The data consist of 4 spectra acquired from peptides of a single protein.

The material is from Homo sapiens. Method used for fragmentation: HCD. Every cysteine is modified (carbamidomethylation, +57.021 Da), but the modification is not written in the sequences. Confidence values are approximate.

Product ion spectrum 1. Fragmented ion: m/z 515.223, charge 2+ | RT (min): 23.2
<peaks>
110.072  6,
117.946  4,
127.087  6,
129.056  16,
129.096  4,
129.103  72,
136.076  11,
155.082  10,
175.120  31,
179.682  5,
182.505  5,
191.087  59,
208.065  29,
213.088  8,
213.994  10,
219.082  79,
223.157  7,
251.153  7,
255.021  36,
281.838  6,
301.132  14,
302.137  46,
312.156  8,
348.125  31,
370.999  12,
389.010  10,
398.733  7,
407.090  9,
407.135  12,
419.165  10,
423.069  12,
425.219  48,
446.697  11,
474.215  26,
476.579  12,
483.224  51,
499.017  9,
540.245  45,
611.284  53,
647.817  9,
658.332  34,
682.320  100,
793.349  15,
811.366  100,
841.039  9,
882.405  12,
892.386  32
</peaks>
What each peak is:
ion	m/z
y1+	175.120
y3+	425.219
y4+	540.245
y5+	611.284
y6+	682.320
y7+	811.366
y8+	882.405
b2+	219.082
b3+	348.125
b4+	419.165
y7-H2O+	793.349
b2-CH4SO+	155.082
a2+	191.087
prec-CH4SO++	483.224
imm. Y	136.076
Peptide: M[+15.9949]AEAADSYR (confidence 99%)

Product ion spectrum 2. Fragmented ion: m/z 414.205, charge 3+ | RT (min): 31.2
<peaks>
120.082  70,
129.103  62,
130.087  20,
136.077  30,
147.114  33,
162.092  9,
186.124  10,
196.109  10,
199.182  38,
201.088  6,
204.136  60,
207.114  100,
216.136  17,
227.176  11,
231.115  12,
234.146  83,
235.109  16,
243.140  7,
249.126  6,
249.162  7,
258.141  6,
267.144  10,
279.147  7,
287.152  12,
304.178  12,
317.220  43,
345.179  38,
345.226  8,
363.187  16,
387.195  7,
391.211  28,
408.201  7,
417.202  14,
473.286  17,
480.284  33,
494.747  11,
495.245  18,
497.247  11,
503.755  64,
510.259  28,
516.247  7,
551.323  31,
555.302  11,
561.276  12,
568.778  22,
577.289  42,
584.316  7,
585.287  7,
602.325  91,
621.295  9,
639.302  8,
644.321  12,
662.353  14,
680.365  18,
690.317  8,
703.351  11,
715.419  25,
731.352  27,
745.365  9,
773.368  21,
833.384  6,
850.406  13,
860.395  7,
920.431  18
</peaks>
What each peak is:
ion	m/z
y1+	147.114
y2+	234.146
y3+	363.187
y4+	510.259
y5+	639.302
y7+	850.406
y8++	503.755
y9++	577.289
b2+	235.109
b3+	391.211
b3++	196.109
b6+	731.352
y1-H2O+	129.103
y1-NH3+	130.087
y2-H2O+	216.136
y3-H2O+	345.179
y5-H2O+	621.295
y8-H2O++	494.747
y8-NH3++	495.245
y9-NH3++	568.778
b5-NH3+	585.287
a2+	207.114
a6+	703.351
prec-H2O+++	408.201
int(FR)	304.178
int(RPNE)	497.247
imm. F	120.082
Peptide: SFRPNEFESK (confidence 99%)

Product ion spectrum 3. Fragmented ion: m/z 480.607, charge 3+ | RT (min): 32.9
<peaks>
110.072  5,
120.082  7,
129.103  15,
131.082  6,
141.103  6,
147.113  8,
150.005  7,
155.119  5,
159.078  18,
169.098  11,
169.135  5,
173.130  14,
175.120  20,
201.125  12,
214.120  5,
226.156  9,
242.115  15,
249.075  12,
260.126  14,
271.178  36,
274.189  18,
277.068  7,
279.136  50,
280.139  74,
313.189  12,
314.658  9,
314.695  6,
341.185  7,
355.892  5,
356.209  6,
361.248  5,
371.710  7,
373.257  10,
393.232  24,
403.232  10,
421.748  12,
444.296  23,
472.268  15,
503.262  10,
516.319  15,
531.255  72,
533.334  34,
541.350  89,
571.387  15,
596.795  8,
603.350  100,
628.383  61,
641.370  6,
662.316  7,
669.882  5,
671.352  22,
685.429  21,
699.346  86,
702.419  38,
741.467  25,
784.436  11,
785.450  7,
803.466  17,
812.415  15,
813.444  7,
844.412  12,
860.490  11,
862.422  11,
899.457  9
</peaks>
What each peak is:
ion	m/z
y1+	175.120
y2+	274.189
y3+	373.257
y4+	444.296
y5+	541.350
y5++	271.178
y6+	628.383
y6++	314.695
y7+	741.467
b5+	531.255
b6++	314.658
b7+	699.346
b9+	899.457
a5+	503.262
a7+	671.352
Peptide: RTGSEPALSPAVVR (confidence 99%)

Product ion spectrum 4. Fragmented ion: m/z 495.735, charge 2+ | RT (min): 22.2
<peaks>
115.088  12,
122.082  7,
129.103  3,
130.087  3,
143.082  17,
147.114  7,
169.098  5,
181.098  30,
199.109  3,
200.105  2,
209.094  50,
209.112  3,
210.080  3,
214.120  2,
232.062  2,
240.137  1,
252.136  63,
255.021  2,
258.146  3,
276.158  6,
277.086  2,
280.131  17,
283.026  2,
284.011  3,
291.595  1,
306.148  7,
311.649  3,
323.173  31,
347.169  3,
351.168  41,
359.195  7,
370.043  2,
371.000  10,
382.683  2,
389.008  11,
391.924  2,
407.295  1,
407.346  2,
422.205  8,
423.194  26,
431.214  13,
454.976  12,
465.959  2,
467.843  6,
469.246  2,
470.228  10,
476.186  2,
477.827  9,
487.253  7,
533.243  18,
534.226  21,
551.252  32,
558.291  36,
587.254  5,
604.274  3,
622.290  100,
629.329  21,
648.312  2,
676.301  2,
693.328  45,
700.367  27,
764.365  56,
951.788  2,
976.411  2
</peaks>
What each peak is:
ion	m/z
y1+	147.114
y2+	276.158
y3+	423.194
y4+	551.252
y5+	622.290
y5++	311.649
y6+	693.328
y6++	347.169
y7+	764.365
y7++	382.683
y8++	431.214
y1-H2O+	129.103
y1-NH3+	130.087
y2-H2O+	258.146
y3-CH4SO+	359.195
y4-CH4SO+	487.253
y4-H2O+	533.243
y4-NH3+	534.226
y5-CH4SO+	558.291
y5-H2O+	604.274
y6-CH4SO+	629.329
y6-NH3+	676.301
y7-CH4SO+	700.367
b2-H2O+	209.094
b3-H2O+	280.131
b4-H2O+	351.168
b5-H2O+	422.205
a2+	199.109
int(AA-CO)	115.088
int(AA)	143.082
int(PA)	169.098
int(AQ)	200.105
int(AAA)	214.120
int(PAA)	240.137
int(M[+15.9949]E)	277.086
int(AQM[+15.9949]E)	476.186
Peptide: EPAAAQM[+15.9949]EK (confidence 99%)

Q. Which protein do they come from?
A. Breast cancer anti-estrogen resistance protein 3 (BCAR3, O75815).

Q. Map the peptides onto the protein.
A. RTGSEPALSPAVVR (367-380), EPAAAQMEK (488-496), SFRPNEFESK (514-523), MAEAADSYR (750-758).

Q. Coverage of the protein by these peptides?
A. Coverage = 42/825 residues = 5%.